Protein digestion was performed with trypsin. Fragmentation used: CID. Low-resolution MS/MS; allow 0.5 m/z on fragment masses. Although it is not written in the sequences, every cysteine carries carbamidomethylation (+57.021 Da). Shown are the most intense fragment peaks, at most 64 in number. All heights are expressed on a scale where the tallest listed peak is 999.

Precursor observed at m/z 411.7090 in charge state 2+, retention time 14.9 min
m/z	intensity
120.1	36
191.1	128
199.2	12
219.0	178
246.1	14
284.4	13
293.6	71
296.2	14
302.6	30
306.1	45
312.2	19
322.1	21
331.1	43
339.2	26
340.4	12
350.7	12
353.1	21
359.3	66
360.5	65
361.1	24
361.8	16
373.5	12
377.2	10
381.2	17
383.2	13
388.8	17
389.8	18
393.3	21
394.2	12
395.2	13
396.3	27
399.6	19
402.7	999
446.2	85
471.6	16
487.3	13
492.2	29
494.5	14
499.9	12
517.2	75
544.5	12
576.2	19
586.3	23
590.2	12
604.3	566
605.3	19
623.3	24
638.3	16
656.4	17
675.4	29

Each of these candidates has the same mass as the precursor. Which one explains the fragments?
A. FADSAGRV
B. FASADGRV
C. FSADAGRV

B fits best. A count of matched b and y ions gives 8 for A, 11 for B and 7 for C.

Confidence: 0.99
Peak labels:
m/z 191.1: a2+
m/z 219.0: b2+
m/z 302.6: y6++
m/z 306.1: b3+
m/z 331.1: y3+
m/z 402.7: parent-H2O++
m/z 446.2: y4+
m/z 492.2: b5+
m/z 517.2: y5+
m/z 586.3: y6-H2O+
m/z 604.3: y6+
m/z 605.3: y6+ iso1
m/z 675.4: y7+